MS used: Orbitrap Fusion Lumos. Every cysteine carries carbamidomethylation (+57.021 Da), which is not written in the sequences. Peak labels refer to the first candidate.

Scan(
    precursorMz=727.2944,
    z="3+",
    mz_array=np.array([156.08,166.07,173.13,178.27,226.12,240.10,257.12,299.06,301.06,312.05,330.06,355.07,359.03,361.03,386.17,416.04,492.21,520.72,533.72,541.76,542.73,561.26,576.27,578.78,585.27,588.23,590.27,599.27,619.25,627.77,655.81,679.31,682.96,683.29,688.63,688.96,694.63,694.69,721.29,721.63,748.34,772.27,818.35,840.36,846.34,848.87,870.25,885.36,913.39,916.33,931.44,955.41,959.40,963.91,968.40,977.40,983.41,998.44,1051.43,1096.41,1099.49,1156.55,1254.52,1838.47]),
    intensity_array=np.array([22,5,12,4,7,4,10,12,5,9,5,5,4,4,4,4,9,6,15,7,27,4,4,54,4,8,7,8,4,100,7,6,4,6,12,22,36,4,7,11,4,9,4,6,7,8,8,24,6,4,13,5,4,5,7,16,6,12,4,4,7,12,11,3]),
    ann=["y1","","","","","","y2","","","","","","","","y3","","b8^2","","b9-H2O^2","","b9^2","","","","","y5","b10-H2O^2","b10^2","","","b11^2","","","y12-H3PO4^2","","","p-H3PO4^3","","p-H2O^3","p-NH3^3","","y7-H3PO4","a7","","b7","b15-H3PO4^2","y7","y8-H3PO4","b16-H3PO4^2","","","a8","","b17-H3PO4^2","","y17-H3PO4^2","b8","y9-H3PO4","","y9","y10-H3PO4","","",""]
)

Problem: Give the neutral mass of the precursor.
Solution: Subtract 1.00728 from the m/z and multiply the result by 3: 2178.861 Da.

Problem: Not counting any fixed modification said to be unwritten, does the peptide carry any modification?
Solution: Yes: phosphorylation on S12.

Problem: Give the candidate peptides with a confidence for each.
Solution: KSQEDEEHTILS(ph)DSDETH
Est. probability: 0.90
Competing matches: KSQEDEEHTILSDS(ph)DETH 0.05
Too few site-determining ions to place the modification firmly.

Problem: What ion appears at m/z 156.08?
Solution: The annotation at m/z 156.08 is y1, which stands for the last residue (H), charge 1+.